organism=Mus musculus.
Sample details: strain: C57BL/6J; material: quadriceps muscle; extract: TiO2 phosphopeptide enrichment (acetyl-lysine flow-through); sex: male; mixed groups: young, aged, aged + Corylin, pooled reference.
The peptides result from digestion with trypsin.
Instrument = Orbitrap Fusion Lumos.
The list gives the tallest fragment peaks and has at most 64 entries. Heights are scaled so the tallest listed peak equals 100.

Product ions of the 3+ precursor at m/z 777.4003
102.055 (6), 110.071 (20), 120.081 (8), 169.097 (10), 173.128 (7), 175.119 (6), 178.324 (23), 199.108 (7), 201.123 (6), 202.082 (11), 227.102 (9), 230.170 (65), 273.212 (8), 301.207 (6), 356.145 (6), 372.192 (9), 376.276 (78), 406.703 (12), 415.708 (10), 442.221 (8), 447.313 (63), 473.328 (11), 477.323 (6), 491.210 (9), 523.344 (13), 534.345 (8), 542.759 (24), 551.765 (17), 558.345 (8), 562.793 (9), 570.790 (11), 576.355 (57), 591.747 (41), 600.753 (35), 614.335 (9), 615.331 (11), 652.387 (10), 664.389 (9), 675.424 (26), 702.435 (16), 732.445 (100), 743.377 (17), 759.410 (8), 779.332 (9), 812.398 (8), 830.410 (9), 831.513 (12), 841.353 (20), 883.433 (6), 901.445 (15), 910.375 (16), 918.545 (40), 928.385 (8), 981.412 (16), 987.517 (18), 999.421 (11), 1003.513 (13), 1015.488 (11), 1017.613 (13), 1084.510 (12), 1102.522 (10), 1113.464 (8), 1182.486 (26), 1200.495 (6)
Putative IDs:
- [TMT6plex]-SVS[Phospho]EESANSLVSVGVEAK[TMT6plex], probability 90%
- [TMT6plex]-S[Phospho]VSEESANSLVSVGVEAK[TMT6plex], probability 10%
Elemental formula: C90[13C]8H167N22[15N]2O38P; Precursor mass error: -1.2 ppm; Cleavages seen: 13 of 17; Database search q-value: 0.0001; Source protein: Histone-lysine N-methyltransferase 2C (Kmt2c, Q8BRH4); Location: 111-128; Organism: Mus musculus; Order not fixed by the main ion series: S1-E5
Fragment annotation for the leading candidate:
102.055  imm(E)
173.128  internal SL-CO
201.123  internal SL
202.082  internal NS
230.170  cleaved tag
376.276  y1
447.313  y2
558.345  y3-H2O
576.355  y3
614.335  b4-H3PO4
675.424  y4
732.445  y5
743.377  b5-H3PO4
830.410  b6-H3PO4
831.513  y6
841.353  b5
901.445  b7-H3PO4
910.375  b6-H2O
918.545  y7
928.385  b6
981.412  b7-H2O
999.421  b7
1015.488  b8-H3PO4
1017.613  y8
1102.522  b9-H3PO4
1113.464  b8
1182.486  b9-H2O
1200.495  b9